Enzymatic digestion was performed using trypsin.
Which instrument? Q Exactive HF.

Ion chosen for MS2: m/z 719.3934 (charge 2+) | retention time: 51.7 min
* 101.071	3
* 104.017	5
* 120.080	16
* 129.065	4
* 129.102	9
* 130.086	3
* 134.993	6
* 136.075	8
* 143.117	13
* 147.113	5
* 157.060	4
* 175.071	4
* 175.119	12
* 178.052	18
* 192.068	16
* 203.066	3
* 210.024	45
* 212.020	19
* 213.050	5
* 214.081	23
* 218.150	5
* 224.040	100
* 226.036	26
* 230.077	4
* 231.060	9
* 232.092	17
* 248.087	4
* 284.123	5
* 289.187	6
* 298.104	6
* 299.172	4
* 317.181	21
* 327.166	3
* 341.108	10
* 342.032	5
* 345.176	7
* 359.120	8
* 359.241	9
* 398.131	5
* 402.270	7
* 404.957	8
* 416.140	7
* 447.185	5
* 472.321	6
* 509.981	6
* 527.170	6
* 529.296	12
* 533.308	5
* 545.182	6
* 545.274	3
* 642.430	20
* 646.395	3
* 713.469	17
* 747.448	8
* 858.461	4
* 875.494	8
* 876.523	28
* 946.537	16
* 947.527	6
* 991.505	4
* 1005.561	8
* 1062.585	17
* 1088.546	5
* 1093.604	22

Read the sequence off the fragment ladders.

The precursor is at m/z 719.3934, its charge is 2+, and its neutral mass is 1436.772 Da.

y-ion series, C-terminus onward, starting at 19.018 (water plus a proton):
y1 147.113: +128.095 = K
y2 218.150: +71.037 = A
y3 289.187: +71.037 = A
y4 402.270: +113.083 = L/I
y5 533.308: +131.038 = M
y6 646.395: +113.087 = L/I
y7 747.448: +101.053 = T
y8 875.494: +128.046 = Q
y9 946.537: +71.043 = A
y10 1093.604: +147.067 = F
From the final y ion to the full peptide (MH+): 344.18 = a gap that this step does not resolve

For the b series, read from the N-terminus and start from a proton (1.007):
b2 175.071: +174.064 = a mass that would fit A + C, or S + S
b3 232.092: +57.021 = G
b4 345.176: +113.084 = L/I

These singly charged ions give only part of the sequence: [174.064 Da]GLFAQTLMLAAK. Leu and Ile weigh the same, so both are written L.

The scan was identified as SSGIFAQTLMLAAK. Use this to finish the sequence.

174.064: SS, 174.064 by calculation
The peptide's calculated mass is 1436.770 Da.

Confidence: 0.99
Identified fragments:
* 214.081 = b3-H2O
* 1093.604 = y10
* 317.181 = a4
* 232.092 = b3
* 120.080 = imm. F
* 946.537 = y9
* 129.102 = y1-H2O
* 747.448 = y7
* 875.494 = y8
* 402.270 = y4
* 345.176 = b4
* 289.187 = y3
* 147.113 = y1
* 218.150 = y2
* 533.308 = y5
* 157.060 = b2-H2O
* 175.071 = b2
* 646.395 = y6
* 327.166 = b4-H2O
* 101.071 = imm. Q
* 545.274 = b6-H2O
* 130.086 = y1-NH3